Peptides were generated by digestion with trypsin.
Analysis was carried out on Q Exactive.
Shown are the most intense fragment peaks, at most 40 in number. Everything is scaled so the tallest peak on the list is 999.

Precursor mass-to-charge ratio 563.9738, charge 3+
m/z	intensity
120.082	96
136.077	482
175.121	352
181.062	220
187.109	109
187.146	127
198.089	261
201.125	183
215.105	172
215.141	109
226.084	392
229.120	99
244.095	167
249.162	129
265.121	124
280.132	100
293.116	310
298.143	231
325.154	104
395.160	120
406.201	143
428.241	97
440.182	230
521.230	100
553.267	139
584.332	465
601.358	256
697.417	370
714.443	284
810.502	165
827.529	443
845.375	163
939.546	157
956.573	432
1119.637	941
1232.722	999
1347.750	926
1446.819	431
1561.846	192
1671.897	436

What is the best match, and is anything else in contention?
QDVDLYEILGVNRR
Estimated probability: 0.90

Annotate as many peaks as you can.
1232.722 y10; 1119.637 y9; 1347.750 y11; 136.077 immonium Y; 584.332 y5-NH3; 827.529 y7; 956.573 y8; 1446.819 y12; 226.084 b2-H2O; 697.417 y6-NH3; 175.121 y1; 293.116 internal YE; 714.443 y6; 601.358 y5; 440.182 b4-H2O; 1561.846 y13; 201.125 internal DL-CO; 215.105 internal DV; 244.095 b2; 810.502 y7-NH3; 845.375 b7-H2O; 939.546 y8-NH3; 406.201 internal LYE; 553.267 b5-H2O; 265.121 internal YE-CO; 187.109 internal DV-CO; 325.154 b3-H2O; 521.230 internal DLYE; 229.120 internal DL; 428.241 y3-NH3

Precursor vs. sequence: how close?
The computed m/z is 563.9688; the error is therefore +8.9 ppm.

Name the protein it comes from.
DnaJ protein, putative (PF3D7_1473200, Q8IKA6), residues 5 to 18.

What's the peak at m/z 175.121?
You are looking at y1 at m/z 175.121, which corresponds to the last residue (R), charge 1+.

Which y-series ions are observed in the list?
y1, y5, y6, y7, y8, y9, y10, y11, y12 and y13.